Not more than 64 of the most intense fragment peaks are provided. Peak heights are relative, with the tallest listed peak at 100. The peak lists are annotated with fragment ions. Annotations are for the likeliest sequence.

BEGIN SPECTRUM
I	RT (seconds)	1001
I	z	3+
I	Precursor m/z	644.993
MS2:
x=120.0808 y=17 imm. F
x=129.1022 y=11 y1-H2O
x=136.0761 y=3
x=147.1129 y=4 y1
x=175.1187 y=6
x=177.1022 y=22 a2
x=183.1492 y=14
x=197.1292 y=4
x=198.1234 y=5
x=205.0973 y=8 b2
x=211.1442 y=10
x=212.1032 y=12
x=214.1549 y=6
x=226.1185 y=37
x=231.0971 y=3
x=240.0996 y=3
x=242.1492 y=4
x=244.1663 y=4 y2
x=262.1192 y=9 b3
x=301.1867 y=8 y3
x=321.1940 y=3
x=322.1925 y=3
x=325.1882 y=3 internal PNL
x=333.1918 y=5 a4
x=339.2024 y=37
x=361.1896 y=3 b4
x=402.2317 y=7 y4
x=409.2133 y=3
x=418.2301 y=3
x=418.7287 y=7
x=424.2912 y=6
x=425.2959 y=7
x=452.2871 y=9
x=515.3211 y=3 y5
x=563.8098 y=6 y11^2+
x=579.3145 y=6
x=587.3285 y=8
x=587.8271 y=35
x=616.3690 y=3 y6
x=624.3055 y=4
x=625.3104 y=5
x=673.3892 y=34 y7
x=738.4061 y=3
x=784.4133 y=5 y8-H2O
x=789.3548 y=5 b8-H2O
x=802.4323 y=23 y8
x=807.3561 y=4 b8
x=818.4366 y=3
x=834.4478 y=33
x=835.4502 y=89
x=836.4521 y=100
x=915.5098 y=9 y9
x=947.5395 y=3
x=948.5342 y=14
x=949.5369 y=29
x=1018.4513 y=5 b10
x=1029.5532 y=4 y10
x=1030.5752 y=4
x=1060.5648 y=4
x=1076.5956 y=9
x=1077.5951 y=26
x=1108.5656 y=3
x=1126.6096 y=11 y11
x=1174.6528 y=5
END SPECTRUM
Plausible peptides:
- GFGVDTETPNLEGTLTGPK	high
Modifications: none
Chemical formula: C84H133N21O31
Theoretical neutral mass: 1931.9476 Da
Share of listed intensity explained: 27%
Backbone bonds with an ion: 14 of 18
Residues whose order the peaks leave open: G1-F2, D5-T8

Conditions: Single run from the rat cardiomyoblast cell line H9c2, labelled GA. The sample: strain: H9c2. The digestion used trypsin. How were the ions fragmented? By HCD.